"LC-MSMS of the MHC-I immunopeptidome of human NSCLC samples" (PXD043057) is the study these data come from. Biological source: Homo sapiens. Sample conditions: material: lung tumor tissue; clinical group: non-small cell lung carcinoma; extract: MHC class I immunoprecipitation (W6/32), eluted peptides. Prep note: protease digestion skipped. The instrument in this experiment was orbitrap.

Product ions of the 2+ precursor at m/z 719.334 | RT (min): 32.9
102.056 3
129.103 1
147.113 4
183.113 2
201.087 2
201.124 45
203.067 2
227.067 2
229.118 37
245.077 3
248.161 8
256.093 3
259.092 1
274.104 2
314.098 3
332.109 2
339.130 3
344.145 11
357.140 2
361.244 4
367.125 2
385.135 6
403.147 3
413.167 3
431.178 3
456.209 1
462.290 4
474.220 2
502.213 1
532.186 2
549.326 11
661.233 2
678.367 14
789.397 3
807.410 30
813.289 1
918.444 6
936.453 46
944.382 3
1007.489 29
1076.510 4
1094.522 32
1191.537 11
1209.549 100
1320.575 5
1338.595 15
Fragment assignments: imm(E) 102.056 | y1-H2O+ 129.103 | y1+ 147.113 | internal AE 201.087 | a2+ 201.124 | internal DS 203.067 | internal ED-H2O 227.067 | b2+ 229.118 | internal ED 245.077 | y2+ 248.161 | internal DSA-H2O 256.093 | internal EE 259.092 | internal DSA 274.104 | internal EDS-H2O 314.098 | internal EDS 332.109 | b3+ 344.145 | y3+ 361.244 | internal EDSA 403.147 | b4-H2O+ 413.167 | b4+ 431.178 | y4+ 462.290 | a5+ 474.220 | b5+ 502.213 | y5+ 549.326 | y6+ 678.367 | y7-H2O+ 789.397 | y7+ 807.410 | y8-H2O+ 918.444 | y8+ 936.453 | y9+ 1007.489 | y10-H2O+ 1076.510 | y10+ 1094.522 | y11-H2O+ 1191.537 | y11+ 1209.549 | y12-H2O+ 1320.575 | y12+ 1338.595
Top hit: VEDSAEEESTLTK - very high
Chemical formula: C58H96N14O28; Matched intensity: 95%; Bonds covered: 12 of 12; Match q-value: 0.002; From protein: Hypoxia up-regulated protein 1 (HYOU1, Q9Y4L1); Protein's organism: Homo sapiens; Neutral mass: 1436.653 Da